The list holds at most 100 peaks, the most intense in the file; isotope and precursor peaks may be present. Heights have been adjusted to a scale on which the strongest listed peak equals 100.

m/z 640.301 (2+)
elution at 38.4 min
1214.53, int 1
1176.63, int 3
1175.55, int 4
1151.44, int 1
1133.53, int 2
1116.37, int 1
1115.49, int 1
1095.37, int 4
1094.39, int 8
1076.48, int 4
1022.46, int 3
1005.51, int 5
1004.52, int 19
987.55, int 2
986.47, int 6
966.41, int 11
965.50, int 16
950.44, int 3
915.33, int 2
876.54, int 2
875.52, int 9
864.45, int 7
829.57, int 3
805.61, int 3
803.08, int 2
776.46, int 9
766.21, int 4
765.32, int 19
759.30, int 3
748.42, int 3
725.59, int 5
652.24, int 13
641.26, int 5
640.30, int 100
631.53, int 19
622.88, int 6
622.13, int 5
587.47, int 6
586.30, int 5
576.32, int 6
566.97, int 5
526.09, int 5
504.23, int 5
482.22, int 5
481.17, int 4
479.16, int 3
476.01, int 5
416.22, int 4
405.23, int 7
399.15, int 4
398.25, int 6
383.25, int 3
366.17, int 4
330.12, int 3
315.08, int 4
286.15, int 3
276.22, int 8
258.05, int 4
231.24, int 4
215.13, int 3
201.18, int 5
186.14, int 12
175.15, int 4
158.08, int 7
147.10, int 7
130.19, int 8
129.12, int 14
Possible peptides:
1) NAETVLC(cam)SETR (prob. 99%)
Mods: carbamidomethylation on C7
Calculated mass: 1278.5874 Da
Intensity explained: 42%
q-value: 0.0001
Protein match: Piwi-like protein 1 (piwil1, Q8UVX0)
Order not shown by the fragments: N1-A2, C7-S8
Annotated peaks: 175.15 -> y1+ | 276.22 -> y2+ | 405.23 -> y3+ | 652.24 -> y5+ | 765.32 -> y6+ | 383.25 -> y6++ | 864.45 -> y7+ | 965.50 -> y8+ | 1094.39 -> y9+ | 186.14 -> b2+ | 315.08 -> b3+ | 416.22 -> b4+ | 875.52 -> b8+ | 1004.52 -> b9+ | 398.25 -> b4-H2O+ | 986.47 -> b9-H2O+ | 158.08 -> a2+ | 631.53 -> precursor-H2O++ | 766.21 -> y6+ 13C | 876.54 -> b8+ 13C | 966.41 -> y8+ 13C | 1005.51 -> b9+ 13C | 1095.37 -> y9+ 13C

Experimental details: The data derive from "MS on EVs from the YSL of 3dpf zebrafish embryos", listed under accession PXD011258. Sample origin: Danio rerio. Sample conditions: material: extracellular vesicles. Enzyme: trypsin. Fragmentation: HCD; instrument: LTQ Orbitrap. MS2 resolution: low (0.5 m/z tolerance).